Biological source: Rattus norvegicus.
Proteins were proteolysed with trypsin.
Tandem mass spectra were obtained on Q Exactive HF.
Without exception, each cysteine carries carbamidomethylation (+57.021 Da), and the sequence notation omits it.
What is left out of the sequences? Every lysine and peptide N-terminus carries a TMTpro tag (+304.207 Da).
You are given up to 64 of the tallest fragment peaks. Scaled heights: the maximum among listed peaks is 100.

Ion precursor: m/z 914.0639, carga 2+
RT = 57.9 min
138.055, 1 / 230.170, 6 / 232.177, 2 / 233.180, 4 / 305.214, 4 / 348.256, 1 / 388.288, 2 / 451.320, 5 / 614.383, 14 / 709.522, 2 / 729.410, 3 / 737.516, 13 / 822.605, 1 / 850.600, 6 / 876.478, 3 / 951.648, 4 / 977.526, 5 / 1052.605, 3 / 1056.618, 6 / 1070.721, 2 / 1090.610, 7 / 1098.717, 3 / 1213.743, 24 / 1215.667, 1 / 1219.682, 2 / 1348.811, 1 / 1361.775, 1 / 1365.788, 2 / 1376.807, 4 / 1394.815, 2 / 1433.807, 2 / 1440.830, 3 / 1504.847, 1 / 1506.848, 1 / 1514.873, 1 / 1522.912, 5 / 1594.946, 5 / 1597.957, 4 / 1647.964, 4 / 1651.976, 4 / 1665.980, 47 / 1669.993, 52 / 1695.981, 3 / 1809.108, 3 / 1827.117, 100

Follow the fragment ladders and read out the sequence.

The neutral mass calculated from the precursor m/z 914.0639 and charge 2+ is 1826.113 Da.

y series, read from the C-terminus, beginning at water plus a proton (19.018):
y1 451.320: +432.302 = K(+304.21)
y2 614.383: +163.063 = Y
y3 729.410: +115.027 = D
y4 876.478: +147.068 = F
y5 977.526: +101.048 = T
y6 1090.610: +113.084 = L/I
From: last y ion; to: whole peptide (MH+); difference: 736.51 = K(+304.21) with the terminal +304.21

b series, N-terminal residue first, counted from a proton (1.007):
b1 737.516: +736.509 = K(+304.21) with the terminal +304.21
b2 850.600: +113.084 = L/I
b3 951.648: +101.048 = T
b4 1098.717: +147.069 = F
b5 1213.743: +115.026 = D
b6 1376.807: +163.064 = Y
Last b ion to MH+ minus water: 432.30 = K(+304.21)

KLTFDYK matches; calculated mass 1826.112 Da. Note that the steps do not separate L from I.

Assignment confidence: 99%
Peak annotations: 305.21 whole tag, 451.32 y1, 614.38 y2, 709.52 a1, 729.41 y3, 737.52 b1, 822.61 a2, 850.60 b2, 876.48 y4, 951.65 b3, 977.53 y5, 1070.72 a4, 1090.61 y6, 1098.72 b4, 1213.74 b5, 1348.81 a6, 1376.81 b6, 1827.12 parent